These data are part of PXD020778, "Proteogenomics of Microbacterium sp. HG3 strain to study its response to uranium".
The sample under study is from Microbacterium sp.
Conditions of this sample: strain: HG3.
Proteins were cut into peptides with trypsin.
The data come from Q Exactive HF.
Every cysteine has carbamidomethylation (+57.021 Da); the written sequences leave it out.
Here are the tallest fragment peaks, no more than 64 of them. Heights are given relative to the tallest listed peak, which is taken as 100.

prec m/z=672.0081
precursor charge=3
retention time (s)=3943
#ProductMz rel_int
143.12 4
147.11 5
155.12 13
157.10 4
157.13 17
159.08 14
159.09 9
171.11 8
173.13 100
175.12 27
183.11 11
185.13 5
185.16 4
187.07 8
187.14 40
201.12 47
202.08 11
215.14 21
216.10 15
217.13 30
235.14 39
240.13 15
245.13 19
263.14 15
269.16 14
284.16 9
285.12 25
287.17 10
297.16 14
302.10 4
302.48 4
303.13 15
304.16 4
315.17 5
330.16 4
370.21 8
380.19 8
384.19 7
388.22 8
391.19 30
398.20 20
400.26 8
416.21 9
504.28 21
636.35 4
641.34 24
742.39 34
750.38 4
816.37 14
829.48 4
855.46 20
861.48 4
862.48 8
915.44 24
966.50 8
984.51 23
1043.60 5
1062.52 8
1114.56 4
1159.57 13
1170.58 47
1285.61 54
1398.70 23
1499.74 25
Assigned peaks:
y1 +R	175.12
y2 +E	304.16
y3 +S	391.19
y4 +L	504.28
y5 +H	641.34
y6 +T	742.39
y7 +L	855.46
y8 +E	984.51
y10 +GE	1170.58
y11 +D	1285.61
y12 +L	1398.70
y13 +T	1499.74
y13 2+	750.38
b2 +VT	201.12
b4 +GG	315.17
y8-H2O	966.50
b2-H2O	183.11
b3-H2O	240.13
b4-H2O	297.16
b5-H2O	384.19
a2	173.13
a4	287.17
internal TG	159.08
internal GE	187.07
internal IT-CO	187.14
internal GGS	202.08
internal IT	215.14
internal TGG	216.10
internal DGE	302.10
internal TGGS	303.13
internal TLD	330.16
Top candidate: VTGGSITLDGEELTHLSER
P(correct): 0.99
Modified residues: none | Formula: C84H140N24O33 | Monoisotopic mass: 2013.0015 Da | Intensity explained: 65% | Bond coverage: 14 of 18 | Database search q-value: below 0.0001 | Precursor neutral mass: 2013.002 Da